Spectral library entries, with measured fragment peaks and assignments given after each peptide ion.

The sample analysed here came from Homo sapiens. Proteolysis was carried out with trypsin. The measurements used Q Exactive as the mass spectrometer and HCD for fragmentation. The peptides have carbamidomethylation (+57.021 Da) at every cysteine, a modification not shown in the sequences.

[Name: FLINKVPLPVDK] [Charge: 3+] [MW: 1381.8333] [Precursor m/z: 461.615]
Product m/z;Abund %;annotation
458.256;100;y(4)
668.390;89;y(6)
120.080;57;imm(F)
233.163;47;a(2)
344.228;27;
261.157;26;b(2)
262.136;17;y(2)
129.101;17;y(1)-H2O
455.292;17;int. INKV
715.443;14;b(6)
312.152;13;int. PVD
183.147;13;int. PL-CO
243.143;12;b(2)-H2O
616.376;10;b(5)
211.142;10;int. PL
767.455;10;y(7)
334.698;9;y(6)^2+
561.845;9;y(10)^2+
229.632;9;y(4)^2+
392.753;8;
342.210;8;int. NKV
618.380;8;y(11)^2+
356.225;7;b(3)-H2O
505.299;7;y(9)^2+
697.431;7;b(6)-H2O
169.132;6;int. VP-CO
226.116;6;
147.111;6;y(1)
895.545;6;y(8)
427.298;6;
361.205;6;y(3)
568.375;6;
437.281;6;
407.255;6;
571.339;5;y(5)
699.409;5;
449.292;5;
228.132;4;int. IN
458.322;3;
339.199;3;
552.347;3;b(10)-H2O^2+
197.126;3;int. VP
406.750;3;b(7)^2+
488.283;2;b(4)
199.179;2;
562.837;2;
374.240;2;b(3)
233.141;2;
553.335;2;y(5)-H2O
330.161;2;
469.308;2;int. LINK
599.348;2;b(5)-NH3
315.202;2;
784.524;2;
200.137;2;int. IN-CO
602.353;2;
1009.585;2;y(9)
449.799;2;
812.490;2;b(7)
947.627;2;
522.288;1;int. PLPVD
209.090;1;
115.085;1;
192.066;1;
END
Assignment confidence: 0.99

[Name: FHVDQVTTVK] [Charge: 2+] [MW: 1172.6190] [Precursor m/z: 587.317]
Product m/z;Abund %;annotation
285.134;100;b(2)
889.498;80;y(8)
513.782;63;y(9)^2+
444.755;50;
790.429;36;y(7)
384.200;25;b(3)
268.107;23;
147.113;18;y(1)
166.061;17;
257.140;17;a(2)
129.102;11;y(1)-H2O
448.278;9;y(4)
246.181;9;y(2)
726.355;8;b(6)
347.229;8;y(3)
130.087;7;y(1)-NH3
578.310;7;p-H2O^2+
110.072;7;imm(H)
675.402;4;y(6)
910.422;4;
569.797;4;
446.216;4;
285.166;3;
277.117;3;
212.119;3;
626.320;3;
627.296;3;
120.081;3;imm(F)
792.432;3;
1010.494;3;b(9)-NH3
1009.501;3;b(9)-H2O
293.114;3;
237.136;3;int. HV
136.076;2;
911.444;2;
499.226;2;b(4)
928.445;2;b(8)
342.198;2;
296.024;2;
527.248;2;
209.139;2;int. HV-CO
806.697;2;
547.344;2;y(5)
121.092;2;
159.176;2;
136.795;2;
531.746;2;
186.709;2;
131.072;2;
END
Assignment confidence: 0.99